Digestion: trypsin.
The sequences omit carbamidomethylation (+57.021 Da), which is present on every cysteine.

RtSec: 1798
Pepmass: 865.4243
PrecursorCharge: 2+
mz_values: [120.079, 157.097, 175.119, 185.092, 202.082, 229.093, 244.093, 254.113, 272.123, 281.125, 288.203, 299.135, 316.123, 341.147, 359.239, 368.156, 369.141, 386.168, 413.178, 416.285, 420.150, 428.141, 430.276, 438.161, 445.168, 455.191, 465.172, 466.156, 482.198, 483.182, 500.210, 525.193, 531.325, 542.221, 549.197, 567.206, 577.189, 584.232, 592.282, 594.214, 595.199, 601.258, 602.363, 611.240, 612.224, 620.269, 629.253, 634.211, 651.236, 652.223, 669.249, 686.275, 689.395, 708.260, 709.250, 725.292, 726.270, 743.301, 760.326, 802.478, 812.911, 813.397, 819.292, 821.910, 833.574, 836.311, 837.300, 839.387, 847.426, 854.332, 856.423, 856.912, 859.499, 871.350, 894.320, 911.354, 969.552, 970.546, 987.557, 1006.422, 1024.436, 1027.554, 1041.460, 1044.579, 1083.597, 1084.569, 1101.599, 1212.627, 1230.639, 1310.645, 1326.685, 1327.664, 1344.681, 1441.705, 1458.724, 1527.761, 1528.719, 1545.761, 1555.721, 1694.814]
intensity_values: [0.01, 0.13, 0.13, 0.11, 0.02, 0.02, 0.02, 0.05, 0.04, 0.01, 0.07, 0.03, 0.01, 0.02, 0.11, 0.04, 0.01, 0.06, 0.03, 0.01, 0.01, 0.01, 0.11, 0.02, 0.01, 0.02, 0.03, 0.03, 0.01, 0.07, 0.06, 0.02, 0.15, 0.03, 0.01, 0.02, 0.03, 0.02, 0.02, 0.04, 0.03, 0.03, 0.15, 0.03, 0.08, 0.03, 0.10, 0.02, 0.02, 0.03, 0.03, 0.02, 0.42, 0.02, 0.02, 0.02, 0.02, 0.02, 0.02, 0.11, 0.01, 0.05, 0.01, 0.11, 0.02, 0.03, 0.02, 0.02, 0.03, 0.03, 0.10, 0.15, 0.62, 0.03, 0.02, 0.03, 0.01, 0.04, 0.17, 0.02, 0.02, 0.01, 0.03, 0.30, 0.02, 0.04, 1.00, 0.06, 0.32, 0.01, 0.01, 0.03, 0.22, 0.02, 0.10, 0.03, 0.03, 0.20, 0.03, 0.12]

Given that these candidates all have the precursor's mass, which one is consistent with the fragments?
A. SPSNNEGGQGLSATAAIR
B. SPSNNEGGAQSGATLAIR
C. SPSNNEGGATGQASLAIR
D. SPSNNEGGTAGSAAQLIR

A; SPSNNEGGQGLSATAAIR.

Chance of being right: 99%
Marked peaks: {"157.097": "a(2)", "175.119": "y(1)", "185.092": "b(2)", "202.082": "int SN", "229.093": "int NN", "244.093": "int NE", "254.113": "b(3)-H2O", "272.123": "b(3)", "281.125": "int PSN-H2O", "288.203": "y(2)", "299.135": "int PSN", "316.123": "int SNN", "359.239": "y(3)", "368.156": "b(4)-H2O", "369.141": "b(4)-NH3", "386.168": "b(4)", "413.178": "int PSNN", "430.276": "y(4)", "445.168": "int SNNE", "482.198": "b(5)-H2O", "483.182": "b(5)-NH3", "500.210": "b(5)", "531.325": "y(5)", "542.221": "int PSNNE", "601.258": "a(6)", "602.363": "y(6)", "611.240": "b(6)-H2O", "612.224": "b(6)-NH3", "629.253": "b(6)", "669.249": "b(7)-NH3", "686.275": "b(7)", "689.395": "y(7)", "726.270": "b(8)-NH3", "743.301": "b(8)", "802.478": "y(8)", "812.911": "y(17)-H2O^2", "813.397": "y(17)-NH3^2", "821.910": "y(17)^2", "854.332": "b(9)-NH3", "856.423": "precursor-H2O^2", "856.912": "precursor-NH3^2", "859.499": "y(9)", "871.350": "b(9)", "911.354": "b(10)-NH3", "969.552": "y(10)-H2O", "987.557": "y(10)", "1024.436": "b(11)-NH3", "1027.554": "y(11)-NH3", "1041.460": "b(11)", "1044.579": "y(11)", "1083.597": "y(12)-H2O", "1084.569": "y(12)-NH3", "1101.599": "y(12)", "1212.627": "y(13)-H2O", "1230.639": "y(13)", "1326.685": "y(14)-H2O", "1327.664": "y(14)-NH3", "1344.681": "y(14)", "1441.705": "y(15)-NH3", "1458.724": "y(15)", "1527.761": "y(16)-H2O", "1545.761": "y(16)", "1555.721": "b(17)"}